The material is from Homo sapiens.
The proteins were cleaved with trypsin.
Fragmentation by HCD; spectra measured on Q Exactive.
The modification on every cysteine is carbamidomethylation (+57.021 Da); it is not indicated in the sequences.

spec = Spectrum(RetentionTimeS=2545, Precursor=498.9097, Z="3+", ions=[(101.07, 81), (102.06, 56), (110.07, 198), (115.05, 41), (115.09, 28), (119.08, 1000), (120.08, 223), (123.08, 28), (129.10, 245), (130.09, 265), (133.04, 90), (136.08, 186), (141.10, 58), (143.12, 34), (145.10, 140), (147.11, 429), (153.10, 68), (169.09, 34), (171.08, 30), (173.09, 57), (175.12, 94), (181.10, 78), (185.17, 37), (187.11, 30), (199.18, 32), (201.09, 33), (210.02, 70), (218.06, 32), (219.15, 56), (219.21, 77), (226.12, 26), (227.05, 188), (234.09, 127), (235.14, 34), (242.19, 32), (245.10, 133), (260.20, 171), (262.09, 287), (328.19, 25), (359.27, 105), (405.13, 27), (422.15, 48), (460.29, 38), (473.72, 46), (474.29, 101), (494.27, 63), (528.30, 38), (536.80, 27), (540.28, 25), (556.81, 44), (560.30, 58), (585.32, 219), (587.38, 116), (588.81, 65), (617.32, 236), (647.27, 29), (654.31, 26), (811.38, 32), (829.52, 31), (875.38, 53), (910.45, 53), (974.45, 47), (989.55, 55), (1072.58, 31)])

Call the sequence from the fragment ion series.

For the precursor at m/z 498.9097 in charge state 3+, the neutral mass is 1493.707 Da.

y ladder, starting at 19.018 for water plus a proton, read from the C-terminus:
y1 147.11: +128.09 = K
y2 260.20: +113.09 = L/I
y3 359.27: +99.07 = V
y4 474.29: +115.02 = D
y5 587.38: +113.09 = L/I
y? 829.52: +242.14 = perhaps E + L/I, or K + N (order unknown)
y? 989.55: +160.03 = C(+57.02)
Intact peptide (MH+) less the final y ion: 505.16 = an unresolved gap

That gives {505.16}C{242.14}LDVLK; these steps do not settle the rest. Leu and Ile weigh the same, so both are written L.

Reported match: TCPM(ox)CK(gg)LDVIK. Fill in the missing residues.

Gap 505.16 -> TC(cam)PM(ox) (505.166)
Gap 242.14 -> K(gg) (242.138)
Calculated mass 1493.704 Da; observed 1493.707 Da.

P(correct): 0.99
Explained peaks: y1 (147.11), b2 (262.09), y1-17 (130.09), y1-18 (129.10), y9(2+) (617.32), y9-64(2+) (585.32), y2 (260.20), a2 (234.09), y5 (587.38), y3 (359.27), y4 (474.29), immonium C(cam) (133.04), y7 (989.55), internal-PM(ox)CK(gg)LD (875.38), y2-18 (242.19), y6 (829.52), y8-64 (1072.58), internal-PM(ox)CK(gg) (647.27), internal-CPM(ox) (405.13), internal-LDV (328.19)